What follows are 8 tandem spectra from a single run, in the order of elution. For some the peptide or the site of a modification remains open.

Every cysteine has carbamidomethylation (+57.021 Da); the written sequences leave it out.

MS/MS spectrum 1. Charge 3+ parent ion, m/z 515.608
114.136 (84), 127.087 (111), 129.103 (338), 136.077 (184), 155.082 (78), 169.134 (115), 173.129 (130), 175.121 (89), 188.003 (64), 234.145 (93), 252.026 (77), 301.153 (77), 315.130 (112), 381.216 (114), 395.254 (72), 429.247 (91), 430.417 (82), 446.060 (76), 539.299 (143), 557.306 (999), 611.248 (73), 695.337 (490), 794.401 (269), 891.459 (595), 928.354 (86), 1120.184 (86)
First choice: AGKAATGPPVGQEFSK
Posterior probability: 90%
Alternatives: none found
Fragment ions:
127.09  internal GP-CO
129.10  y1-H2O
155.08  internal GP
234.15  y2
301.15  internal AATG
315.13  internal GQE
381.22  y3
539.30  b7-H2O
557.31  b7
695.34  y6
794.40  y7
891.46  y8

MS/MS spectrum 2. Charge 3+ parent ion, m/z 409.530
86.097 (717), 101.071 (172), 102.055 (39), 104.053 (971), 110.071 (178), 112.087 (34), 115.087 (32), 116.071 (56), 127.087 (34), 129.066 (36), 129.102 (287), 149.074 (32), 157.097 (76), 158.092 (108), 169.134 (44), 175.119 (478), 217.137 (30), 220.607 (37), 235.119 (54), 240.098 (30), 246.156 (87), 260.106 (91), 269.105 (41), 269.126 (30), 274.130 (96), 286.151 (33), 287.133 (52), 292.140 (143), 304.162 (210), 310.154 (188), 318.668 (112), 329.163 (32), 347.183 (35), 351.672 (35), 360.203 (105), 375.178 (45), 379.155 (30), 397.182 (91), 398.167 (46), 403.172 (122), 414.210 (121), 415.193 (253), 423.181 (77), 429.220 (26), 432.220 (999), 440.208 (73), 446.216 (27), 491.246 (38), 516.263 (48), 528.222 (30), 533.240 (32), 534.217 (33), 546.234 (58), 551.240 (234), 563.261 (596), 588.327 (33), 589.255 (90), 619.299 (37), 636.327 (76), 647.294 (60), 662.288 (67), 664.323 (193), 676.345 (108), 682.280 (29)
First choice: GPHMQLMQER
Posterior probability: 99%
Alternatives: none found
Fragment ions:
86.10  imm. L/I
101.07  imm. Q
102.06  imm. E
104.05  imm. M
110.07  imm. H
112.09  imm. R-NH3
127.09  a2
158.09  y1-NH3
175.12  y1
235.12  internal PH
260.11  internal MQ
269.11  internal HM
274.13  b3-H2O
286.15  y2-H2O
287.13  y2-NH3
292.14  b3
304.16  y2
414.21  y3-H2O
415.19  y3-NH3
423.18  b4
432.22  y3
534.22  b5-NH3
546.23  y4-NH3
551.24  b5
563.26  y4
636.33  a6
647.29  b6-NH3
664.32  b6
676.35  y5

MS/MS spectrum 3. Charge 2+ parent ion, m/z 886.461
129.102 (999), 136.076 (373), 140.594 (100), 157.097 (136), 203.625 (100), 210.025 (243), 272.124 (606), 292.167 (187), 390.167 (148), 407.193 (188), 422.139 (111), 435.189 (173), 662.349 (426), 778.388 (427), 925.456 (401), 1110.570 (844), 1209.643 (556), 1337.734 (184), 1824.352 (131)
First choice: GVDYKVGKFPFSANSR
Posterior probability: 90%
Alternatives: none found
Fragment ions:
129.10  a2
136.08  imm. Y
157.10  b2
272.12  b3
292.17  internal YK
407.19  a4
435.19  b4
662.35  b6
778.39  y7
925.46  y8
1110.57  y10
1209.64  y11
1337.73  y12

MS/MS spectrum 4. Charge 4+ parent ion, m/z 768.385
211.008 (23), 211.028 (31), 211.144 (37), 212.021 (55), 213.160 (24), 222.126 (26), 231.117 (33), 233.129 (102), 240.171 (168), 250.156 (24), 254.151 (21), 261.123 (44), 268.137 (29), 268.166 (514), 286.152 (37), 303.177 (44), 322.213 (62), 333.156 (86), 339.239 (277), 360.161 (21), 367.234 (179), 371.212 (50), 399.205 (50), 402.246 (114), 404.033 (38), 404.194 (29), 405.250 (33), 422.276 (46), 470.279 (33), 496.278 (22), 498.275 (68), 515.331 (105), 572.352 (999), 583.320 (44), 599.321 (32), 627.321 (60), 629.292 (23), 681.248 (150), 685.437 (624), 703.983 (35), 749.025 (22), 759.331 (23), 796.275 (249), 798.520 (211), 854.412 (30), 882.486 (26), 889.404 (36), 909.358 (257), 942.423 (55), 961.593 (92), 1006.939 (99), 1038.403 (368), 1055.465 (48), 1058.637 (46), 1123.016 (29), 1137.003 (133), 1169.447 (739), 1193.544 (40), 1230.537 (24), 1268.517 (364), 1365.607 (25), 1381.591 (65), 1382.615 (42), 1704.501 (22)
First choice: NAFALEHASQFHRGDSDEPYIIGLVQR
Posterior probability: 90%
Alternatives: none found
Fragment ions:
286.15  y2-NH3
303.18  y2
333.16  b3
402.25  y3
404.19  b4
515.33  y4
572.35  y5
629.29  b6-NH3
685.44  y6
703.98  b19^3+
798.52  y7
854.41  b8
942.42  b17^2+
961.59  y8
1006.94  b18^2+
1055.47  b19^2+
1058.64  y9
1137.00  b20^2+
1193.54  b21^2+

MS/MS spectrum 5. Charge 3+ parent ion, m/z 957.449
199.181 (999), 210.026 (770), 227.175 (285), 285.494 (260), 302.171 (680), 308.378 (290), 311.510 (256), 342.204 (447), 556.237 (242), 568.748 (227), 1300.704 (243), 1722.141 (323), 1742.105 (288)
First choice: ILDESGFPTDARVEDYERWM[Oxidation]AAPSV
Posterior probability: 60%
Alternatives: none found
Fragment ions:
199.18  a2
227.18  b2
302.17  y3
342.20  b3

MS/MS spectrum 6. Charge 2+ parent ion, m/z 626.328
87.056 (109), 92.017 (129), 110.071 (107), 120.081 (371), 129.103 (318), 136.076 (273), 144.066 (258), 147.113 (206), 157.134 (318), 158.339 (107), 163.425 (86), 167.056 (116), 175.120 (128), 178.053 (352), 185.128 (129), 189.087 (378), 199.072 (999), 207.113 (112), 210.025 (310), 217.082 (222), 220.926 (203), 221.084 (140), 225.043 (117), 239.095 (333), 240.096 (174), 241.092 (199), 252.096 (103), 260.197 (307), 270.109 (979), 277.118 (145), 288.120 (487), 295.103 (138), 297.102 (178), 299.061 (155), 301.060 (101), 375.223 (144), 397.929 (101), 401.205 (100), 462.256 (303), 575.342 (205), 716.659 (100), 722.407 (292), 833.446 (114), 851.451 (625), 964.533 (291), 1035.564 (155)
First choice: DTAIEFLSDLK
Posterior probability: 99%
Alternatives: none found
Fragment ions:
120.08  imm. F
129.10  y1-H2O
147.11  y1
157.13  internal AI-CO
185.13  internal AI
189.09  a2
199.07  b2-H2O
217.08  b2
260.20  y2
270.11  b3-H2O
277.12  internal EF
288.12  b3
375.22  y3
401.21  b4
462.26  y4
575.34  y5
722.41  y6
833.45  y7-H2O
851.45  y7
964.53  y8
1035.56  y9

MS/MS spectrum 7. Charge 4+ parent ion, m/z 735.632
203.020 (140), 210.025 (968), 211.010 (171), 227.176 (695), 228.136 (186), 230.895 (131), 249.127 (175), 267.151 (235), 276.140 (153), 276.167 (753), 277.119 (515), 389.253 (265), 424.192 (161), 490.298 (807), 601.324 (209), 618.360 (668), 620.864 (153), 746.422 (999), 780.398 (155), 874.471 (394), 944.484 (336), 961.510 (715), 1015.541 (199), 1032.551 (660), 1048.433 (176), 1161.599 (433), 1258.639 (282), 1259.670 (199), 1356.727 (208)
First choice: LLWGGTAKPDAFVQFFEASQQQTLTR
Posterior probability: 90%
Alternatives: none found
Fragment ions:
227.18  b2
228.14  internal VQ
276.17  y2
277.12  internal FE
389.25  y3
490.30  y4
601.32  y5-NH3
618.36  y5
746.42  y6
874.47  y7
944.48  y8-NH3
961.51  y8
1032.55  y9
1161.60  y10
1356.73  b13

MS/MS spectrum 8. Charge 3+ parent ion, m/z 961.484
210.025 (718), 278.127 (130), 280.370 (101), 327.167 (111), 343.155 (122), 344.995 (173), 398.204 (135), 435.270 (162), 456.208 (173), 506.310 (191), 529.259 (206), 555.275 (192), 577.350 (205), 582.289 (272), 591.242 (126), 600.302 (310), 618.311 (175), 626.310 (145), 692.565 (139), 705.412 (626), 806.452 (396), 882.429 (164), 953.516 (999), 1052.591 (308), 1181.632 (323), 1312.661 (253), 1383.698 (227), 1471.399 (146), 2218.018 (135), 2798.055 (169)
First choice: TTTGSVAPTQEVAQQAMEVFTGAAAFLR
Posterior probability: 90%
Alternatives: none found
Fragment ions:
327.17  internal PTQ
343.16  b4-H2O
398.20  internal APTQ
435.27  y3
456.21  internal PTQE
506.31  y4
529.26  b6-H2O
555.28  internal PTQEV
577.35  y5
600.30  b7-H2O
618.31  b7
626.31  internal PTQEVA
705.41  y7
806.45  y8
953.52  y9
1052.59  y10
1181.63  y11
1312.66  y12
1383.70  y13
2218.02  b22-NH3

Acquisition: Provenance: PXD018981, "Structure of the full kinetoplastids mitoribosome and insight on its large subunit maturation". Species listed for the study: Leishmania tarentolae and Trypanosoma cruzi cruzi. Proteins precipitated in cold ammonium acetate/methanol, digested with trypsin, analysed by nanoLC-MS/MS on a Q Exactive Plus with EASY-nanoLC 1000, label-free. Enzymatic digestion was performed using trypsin.